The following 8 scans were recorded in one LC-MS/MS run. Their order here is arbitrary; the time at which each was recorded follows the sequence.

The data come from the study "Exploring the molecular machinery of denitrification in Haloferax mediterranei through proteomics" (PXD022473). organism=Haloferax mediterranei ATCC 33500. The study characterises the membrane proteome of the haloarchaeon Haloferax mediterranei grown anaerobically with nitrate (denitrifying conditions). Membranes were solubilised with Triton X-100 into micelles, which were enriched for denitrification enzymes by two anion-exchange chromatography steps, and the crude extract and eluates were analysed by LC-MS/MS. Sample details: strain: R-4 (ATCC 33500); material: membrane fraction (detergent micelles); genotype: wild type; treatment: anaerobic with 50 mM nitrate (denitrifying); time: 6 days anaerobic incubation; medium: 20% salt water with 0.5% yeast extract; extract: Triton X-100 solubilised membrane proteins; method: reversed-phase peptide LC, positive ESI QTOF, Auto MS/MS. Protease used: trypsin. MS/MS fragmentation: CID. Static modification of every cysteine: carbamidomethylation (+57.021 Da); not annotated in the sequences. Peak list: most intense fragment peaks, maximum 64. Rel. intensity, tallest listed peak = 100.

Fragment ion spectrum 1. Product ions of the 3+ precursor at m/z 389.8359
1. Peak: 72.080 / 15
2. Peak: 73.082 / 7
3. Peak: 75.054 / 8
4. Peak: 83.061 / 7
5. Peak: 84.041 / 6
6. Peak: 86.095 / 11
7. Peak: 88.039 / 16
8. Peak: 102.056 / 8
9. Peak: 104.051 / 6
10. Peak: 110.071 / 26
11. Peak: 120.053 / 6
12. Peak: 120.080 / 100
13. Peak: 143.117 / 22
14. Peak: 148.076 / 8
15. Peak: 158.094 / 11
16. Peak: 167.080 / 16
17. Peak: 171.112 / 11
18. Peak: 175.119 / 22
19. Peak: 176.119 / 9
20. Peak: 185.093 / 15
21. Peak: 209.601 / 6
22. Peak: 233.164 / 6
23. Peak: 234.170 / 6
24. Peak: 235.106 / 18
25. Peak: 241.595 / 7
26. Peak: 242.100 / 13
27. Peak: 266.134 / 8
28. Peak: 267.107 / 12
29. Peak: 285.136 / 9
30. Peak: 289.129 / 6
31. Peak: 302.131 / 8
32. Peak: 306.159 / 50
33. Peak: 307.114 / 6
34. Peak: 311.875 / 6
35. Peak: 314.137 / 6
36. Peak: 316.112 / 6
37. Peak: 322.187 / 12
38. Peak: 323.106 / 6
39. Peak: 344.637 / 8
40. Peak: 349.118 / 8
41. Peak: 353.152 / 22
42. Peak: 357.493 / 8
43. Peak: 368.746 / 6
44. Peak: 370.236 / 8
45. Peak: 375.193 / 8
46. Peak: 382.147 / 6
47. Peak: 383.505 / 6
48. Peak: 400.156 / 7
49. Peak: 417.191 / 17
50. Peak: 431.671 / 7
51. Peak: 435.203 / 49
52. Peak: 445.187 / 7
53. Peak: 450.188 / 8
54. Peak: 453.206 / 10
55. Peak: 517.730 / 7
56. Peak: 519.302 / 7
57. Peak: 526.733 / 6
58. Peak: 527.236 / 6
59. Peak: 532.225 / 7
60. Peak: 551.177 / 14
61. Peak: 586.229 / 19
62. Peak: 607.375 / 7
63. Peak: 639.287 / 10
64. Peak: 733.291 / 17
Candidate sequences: {"DFHEGFEMR": "99%"}
Annotation: y1 (175.119) | y2 (306.159) | y3 (435.203) | y5 (639.287) | y7++ (453.206) | y8++ (526.733) | b3 (400.156) | b5 (586.229) | b6 (733.291) | b7++ (431.671) | y1-NH3 (158.094) | y2-NH3 (289.129) | y3-H2O (417.191) | y8-H2O++ (517.730) | b3-H2O (382.147) | a1 (88.039) | a2 (235.106) | int HE (267.107) | int FH (285.136) | imm. E (102.056) | imm. M (104.051) | imm. H (110.071) | imm. F (120.080) | y8++ isotope (527.236)
Retention time: 44.6 min

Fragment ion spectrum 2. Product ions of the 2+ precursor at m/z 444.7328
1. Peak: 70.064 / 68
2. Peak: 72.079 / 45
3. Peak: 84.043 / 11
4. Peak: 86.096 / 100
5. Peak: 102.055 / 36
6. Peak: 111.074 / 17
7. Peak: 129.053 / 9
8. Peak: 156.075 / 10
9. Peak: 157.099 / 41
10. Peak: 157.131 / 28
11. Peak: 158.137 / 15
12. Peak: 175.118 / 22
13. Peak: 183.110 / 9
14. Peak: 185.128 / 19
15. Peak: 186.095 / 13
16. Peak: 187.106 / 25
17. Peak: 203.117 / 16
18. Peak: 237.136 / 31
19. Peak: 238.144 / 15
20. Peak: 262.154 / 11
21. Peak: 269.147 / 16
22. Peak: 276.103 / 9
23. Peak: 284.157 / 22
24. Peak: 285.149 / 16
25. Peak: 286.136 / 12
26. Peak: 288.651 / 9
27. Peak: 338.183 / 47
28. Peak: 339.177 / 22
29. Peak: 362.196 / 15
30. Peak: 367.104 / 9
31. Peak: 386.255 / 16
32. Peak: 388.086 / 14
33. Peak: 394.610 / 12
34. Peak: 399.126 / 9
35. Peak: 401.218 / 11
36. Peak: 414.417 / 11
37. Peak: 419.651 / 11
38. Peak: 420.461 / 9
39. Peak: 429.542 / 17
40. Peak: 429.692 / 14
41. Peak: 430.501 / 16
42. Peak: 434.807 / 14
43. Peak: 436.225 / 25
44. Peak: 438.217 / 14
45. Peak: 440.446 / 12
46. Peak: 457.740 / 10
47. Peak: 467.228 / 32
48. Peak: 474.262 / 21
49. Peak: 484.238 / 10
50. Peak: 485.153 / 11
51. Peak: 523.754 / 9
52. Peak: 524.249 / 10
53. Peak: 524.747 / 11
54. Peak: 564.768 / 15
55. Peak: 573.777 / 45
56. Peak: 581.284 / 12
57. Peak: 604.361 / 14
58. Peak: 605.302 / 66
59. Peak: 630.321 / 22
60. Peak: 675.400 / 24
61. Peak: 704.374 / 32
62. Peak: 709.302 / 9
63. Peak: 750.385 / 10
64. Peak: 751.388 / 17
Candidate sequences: {"SPVMDALR": "98%"}
Annotation: y1 (175.118) | y4 (474.262) | y5 (605.302) | y6 (704.374) | y7++ (401.218) | b3 (284.157) | a2 (157.099) | precursor-NH3++ (436.225) | imm. P (70.064) | imm. V (72.079) | imm. L/I (86.096)
Retention time: 41.7 min

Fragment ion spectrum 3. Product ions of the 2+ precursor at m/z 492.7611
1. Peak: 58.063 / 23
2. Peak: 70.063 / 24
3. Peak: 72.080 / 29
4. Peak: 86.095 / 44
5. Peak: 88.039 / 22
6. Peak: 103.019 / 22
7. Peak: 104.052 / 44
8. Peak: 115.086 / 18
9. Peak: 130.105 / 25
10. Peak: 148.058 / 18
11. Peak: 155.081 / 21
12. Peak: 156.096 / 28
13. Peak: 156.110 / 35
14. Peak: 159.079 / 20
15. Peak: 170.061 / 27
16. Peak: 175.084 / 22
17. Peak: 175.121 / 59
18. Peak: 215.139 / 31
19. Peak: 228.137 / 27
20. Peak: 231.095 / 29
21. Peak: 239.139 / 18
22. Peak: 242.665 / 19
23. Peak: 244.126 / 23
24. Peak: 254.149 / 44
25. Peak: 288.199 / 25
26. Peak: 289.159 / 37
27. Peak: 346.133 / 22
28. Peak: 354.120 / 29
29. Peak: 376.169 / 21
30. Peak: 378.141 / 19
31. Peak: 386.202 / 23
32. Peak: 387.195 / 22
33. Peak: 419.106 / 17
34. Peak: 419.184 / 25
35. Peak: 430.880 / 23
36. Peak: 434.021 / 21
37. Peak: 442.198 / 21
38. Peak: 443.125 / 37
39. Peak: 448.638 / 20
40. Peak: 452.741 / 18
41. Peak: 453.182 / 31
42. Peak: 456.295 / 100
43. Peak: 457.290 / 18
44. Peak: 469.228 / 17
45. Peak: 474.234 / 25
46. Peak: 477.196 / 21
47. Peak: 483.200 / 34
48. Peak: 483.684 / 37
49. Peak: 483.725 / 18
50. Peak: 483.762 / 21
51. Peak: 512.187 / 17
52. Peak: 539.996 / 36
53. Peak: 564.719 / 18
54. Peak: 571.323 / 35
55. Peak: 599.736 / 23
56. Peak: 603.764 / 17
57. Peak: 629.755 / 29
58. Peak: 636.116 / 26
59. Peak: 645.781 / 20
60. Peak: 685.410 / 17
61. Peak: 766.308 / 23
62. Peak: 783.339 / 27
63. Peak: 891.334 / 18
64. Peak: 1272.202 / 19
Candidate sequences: {"ADNLDPALR": "99%"}
Annotation: y1 (175.121) | y2 (288.199) | y4 (456.295) | y5 (571.323) | a2 (159.079) | precursor-H2O++ (483.762) | imm. P (70.063) | imm. L/I (86.095) | imm. D (88.039)
Retention time: 35.6 min

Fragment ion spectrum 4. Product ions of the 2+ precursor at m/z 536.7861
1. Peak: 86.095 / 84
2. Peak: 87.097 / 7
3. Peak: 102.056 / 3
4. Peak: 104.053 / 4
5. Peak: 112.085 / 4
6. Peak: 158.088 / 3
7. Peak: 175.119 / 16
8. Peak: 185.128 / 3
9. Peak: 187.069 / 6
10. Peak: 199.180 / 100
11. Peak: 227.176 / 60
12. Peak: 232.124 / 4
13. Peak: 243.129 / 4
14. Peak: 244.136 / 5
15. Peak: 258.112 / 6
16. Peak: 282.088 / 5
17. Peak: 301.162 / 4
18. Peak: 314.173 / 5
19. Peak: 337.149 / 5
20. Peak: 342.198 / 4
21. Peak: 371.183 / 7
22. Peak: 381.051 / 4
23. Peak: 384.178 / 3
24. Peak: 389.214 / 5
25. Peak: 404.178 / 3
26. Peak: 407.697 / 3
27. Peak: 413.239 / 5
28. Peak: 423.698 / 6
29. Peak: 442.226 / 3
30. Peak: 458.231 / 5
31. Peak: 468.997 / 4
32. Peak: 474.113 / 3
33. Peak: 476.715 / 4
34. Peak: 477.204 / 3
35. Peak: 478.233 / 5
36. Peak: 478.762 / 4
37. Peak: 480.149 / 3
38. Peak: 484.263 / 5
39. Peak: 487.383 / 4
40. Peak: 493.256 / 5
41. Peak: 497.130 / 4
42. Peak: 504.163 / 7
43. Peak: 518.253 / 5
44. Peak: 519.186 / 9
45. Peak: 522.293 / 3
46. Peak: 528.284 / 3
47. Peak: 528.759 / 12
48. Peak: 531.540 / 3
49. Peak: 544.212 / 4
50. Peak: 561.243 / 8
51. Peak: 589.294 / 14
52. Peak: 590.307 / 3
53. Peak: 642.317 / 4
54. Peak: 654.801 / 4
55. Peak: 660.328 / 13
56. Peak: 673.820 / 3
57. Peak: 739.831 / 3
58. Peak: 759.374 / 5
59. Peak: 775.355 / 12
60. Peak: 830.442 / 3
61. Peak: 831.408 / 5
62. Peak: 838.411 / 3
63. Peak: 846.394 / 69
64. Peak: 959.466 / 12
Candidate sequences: {"IIADAAEVDR": "99%"}
Annotation: y1 (175.119) | y3 (389.214) | y4 (518.253) | y5 (589.294) | y6 (660.328) | y7 (775.355) | y8 (846.394) | y8++ (423.698) | y9 (959.466) | b2 (227.176) | b4 (413.239) | y6-H2O (642.317) | a2 (199.180) | int IA (185.128) | int AD (187.069) | imm. L/I (86.095) | imm. E (102.056) | imm. R-NH3 (112.085)
Retention time: 33.9 min

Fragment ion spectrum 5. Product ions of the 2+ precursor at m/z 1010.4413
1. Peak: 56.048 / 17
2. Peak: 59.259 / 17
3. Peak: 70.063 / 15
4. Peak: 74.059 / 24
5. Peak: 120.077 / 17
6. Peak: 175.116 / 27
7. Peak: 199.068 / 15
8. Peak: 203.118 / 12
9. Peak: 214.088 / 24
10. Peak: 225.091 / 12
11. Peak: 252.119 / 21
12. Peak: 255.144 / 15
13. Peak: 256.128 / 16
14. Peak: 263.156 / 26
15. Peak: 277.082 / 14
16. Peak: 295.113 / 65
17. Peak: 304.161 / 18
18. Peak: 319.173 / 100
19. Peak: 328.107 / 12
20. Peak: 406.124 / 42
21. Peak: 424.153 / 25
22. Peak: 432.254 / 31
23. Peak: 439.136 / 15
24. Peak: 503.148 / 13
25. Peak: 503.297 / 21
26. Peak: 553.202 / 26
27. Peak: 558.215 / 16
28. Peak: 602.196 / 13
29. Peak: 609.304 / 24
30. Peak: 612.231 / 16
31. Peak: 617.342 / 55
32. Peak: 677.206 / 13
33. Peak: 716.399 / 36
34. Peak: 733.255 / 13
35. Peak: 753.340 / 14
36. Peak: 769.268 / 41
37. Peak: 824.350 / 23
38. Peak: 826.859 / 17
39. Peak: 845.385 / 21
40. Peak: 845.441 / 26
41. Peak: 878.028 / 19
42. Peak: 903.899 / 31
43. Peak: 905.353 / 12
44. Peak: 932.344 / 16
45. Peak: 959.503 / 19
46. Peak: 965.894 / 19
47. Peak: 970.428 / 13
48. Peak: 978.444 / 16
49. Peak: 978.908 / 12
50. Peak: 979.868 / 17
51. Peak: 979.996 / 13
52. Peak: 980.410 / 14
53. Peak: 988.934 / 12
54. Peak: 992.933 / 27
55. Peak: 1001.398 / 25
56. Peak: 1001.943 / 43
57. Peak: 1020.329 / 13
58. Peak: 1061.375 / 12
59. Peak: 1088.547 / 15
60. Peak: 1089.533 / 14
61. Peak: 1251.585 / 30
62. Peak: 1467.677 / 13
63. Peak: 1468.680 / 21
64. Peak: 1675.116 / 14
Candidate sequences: {"FM[Oxidation]EESEYENEVNALGSR": "99%"}
Annotation: y1 (175.116) | y3 (319.173) | y4 (432.254) | y5 (503.297) | y6 (617.342) | y7 (716.399) | y8 (845.441) | y9 (959.503) | y10 (1088.547) | y11 (1251.585) | y13 (1467.677) | b2 (295.113) | b3 (424.153) | b4 (553.202) | b6 (769.268) | b7 (932.344) | b8 (1061.375) | y13 isotope (1468.680)
Retention time: 56.8 min

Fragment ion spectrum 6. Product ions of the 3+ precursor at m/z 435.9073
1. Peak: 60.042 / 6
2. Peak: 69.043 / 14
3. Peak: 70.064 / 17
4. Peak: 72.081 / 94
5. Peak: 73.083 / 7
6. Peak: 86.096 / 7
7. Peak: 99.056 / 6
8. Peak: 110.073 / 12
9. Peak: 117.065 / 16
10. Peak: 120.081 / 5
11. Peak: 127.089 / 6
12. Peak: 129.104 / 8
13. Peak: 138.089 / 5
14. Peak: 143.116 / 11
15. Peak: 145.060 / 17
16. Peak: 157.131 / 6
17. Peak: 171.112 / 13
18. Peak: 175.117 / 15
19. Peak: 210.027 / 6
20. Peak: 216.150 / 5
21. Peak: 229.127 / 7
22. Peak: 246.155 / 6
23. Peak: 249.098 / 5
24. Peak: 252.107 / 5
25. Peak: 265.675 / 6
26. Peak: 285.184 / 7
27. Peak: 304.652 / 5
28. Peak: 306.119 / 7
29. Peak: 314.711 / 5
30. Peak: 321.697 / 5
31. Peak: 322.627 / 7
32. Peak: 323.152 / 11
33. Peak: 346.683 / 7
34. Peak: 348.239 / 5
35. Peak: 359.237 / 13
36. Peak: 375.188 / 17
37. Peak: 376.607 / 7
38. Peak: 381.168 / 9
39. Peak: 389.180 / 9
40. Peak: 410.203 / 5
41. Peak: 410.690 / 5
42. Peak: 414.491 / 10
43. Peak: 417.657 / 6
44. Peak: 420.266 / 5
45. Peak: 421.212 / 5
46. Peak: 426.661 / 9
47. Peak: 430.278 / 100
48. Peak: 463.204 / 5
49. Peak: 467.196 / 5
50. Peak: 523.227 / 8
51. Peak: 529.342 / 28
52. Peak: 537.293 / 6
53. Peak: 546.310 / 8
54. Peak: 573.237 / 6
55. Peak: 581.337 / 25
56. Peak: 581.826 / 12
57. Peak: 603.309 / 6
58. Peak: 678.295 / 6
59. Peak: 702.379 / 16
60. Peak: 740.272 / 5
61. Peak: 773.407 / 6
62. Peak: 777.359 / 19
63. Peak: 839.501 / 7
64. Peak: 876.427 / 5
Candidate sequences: {"GSANHPNVVALAR": "99%"}
Annotation: y1 (175.117) | y2 (246.155) | y3 (359.237) | y4 (430.278) | y5 (529.342) | y6++ (314.711) | y8 (839.501) | y8++ (420.266) | y11++ (581.337) | b2 (145.060) | b5 (467.196) | b7 (678.295) | b8 (777.359) | b8++ (389.180) | b9 (876.427) | y2-NH3 (229.127) | y10-NH3++ (537.293) | a2 (117.065) | int VA-CO (143.116) | int VA (171.112) | int NH (252.107) | int NHPN (463.204) | imm. P (70.064) | imm. V (72.081) | imm. L/I (86.096) | imm. H (110.073) | imm. V isotope (73.083)
Retention time: 34.5 min

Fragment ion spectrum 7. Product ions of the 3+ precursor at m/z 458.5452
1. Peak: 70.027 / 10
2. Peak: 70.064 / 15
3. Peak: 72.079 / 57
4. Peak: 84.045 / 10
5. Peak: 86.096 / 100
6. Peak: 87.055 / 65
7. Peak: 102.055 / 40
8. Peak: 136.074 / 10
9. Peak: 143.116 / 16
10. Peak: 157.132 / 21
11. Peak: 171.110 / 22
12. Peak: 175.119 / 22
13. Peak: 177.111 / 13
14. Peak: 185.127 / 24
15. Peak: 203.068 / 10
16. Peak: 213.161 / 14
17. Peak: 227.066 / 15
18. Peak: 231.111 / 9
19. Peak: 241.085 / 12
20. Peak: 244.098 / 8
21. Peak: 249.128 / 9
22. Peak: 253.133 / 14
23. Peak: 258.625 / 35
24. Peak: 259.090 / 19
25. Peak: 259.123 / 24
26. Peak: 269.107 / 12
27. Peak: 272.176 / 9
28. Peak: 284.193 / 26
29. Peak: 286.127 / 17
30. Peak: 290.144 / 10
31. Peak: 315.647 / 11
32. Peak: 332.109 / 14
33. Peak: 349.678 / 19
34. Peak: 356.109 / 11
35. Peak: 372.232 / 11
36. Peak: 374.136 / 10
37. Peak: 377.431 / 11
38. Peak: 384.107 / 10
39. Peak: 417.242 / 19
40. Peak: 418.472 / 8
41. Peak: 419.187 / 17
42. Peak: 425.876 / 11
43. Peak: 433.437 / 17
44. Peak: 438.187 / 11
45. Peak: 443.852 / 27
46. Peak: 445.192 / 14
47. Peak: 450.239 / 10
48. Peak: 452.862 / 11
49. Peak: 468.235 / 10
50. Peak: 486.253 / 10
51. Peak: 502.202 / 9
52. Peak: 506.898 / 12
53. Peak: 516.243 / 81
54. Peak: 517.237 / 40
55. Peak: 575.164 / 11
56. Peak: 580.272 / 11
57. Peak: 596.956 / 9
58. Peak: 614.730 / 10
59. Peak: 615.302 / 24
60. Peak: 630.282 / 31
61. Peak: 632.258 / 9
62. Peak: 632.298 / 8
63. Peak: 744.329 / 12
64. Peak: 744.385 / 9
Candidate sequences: {"LAVSDEENPEDR": "99%"}
Annotation: y1 (175.119) | y2 (290.144) | y3 (419.187) | y4 (516.243) | y4++ (258.625) | y5 (630.282) | y5++ (315.647) | y8++ (502.202) | b2 (185.127) | b3 (284.193) | b5 (486.253) | b6 (615.302) | b7 (744.329) | a2 (157.132) | precursor-NH3+++ (452.862) | int EE (259.090) | int SDE (332.109) | imm. P (70.064) | imm. V (72.079) | imm. E-H2O (84.045) | imm. L/I (86.096) | imm. N (87.055) | imm. E (102.055)
Retention time: 28.7 min

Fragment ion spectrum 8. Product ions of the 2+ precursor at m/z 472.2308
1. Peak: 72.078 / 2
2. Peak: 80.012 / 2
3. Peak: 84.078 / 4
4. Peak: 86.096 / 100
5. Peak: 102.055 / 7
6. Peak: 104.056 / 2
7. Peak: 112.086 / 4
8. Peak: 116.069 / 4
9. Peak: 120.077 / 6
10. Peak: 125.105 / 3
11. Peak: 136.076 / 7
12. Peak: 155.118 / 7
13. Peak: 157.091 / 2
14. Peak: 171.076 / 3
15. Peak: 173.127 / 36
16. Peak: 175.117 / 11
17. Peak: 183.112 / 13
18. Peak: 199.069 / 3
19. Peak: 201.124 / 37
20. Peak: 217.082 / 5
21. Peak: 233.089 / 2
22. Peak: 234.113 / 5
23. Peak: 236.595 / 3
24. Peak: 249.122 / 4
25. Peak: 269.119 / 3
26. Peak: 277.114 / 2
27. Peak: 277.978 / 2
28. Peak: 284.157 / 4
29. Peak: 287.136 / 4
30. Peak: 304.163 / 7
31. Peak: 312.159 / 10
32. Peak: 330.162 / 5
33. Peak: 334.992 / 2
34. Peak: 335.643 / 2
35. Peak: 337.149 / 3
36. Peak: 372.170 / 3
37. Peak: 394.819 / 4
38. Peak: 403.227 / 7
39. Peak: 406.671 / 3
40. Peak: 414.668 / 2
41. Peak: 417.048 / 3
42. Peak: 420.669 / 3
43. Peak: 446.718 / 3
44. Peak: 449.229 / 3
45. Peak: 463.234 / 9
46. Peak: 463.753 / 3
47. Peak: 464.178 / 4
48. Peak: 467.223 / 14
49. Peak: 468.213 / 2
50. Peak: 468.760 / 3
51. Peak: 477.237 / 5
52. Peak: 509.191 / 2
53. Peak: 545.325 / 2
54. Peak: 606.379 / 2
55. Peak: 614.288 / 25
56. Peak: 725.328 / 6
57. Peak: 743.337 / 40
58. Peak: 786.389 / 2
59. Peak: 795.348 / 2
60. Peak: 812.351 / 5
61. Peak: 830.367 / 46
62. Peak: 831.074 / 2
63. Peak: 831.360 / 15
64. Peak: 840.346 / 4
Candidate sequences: {"LSEFYER": "99%"}
Annotation: y1 (175.117) | y2 (304.163) | y3 (467.223) | y4 (614.288) | y5 (743.337) | y5++ (372.170) | y6 (830.367) | b2 (201.124) | b3 (330.162) | b4 (477.237) | y2-NH3 (287.136) | y5-H2O (725.328) | y6-H2O (812.351) | b2-H2O (183.112) | b3-H2O (312.159) | a2 (173.127) | int SE-H2O (199.069) | int SE (217.082) | imm. L/I (86.096) | imm. E (102.055) | imm. R-NH3 (112.086) | imm. Y (136.076)
Retention time: 35.2 min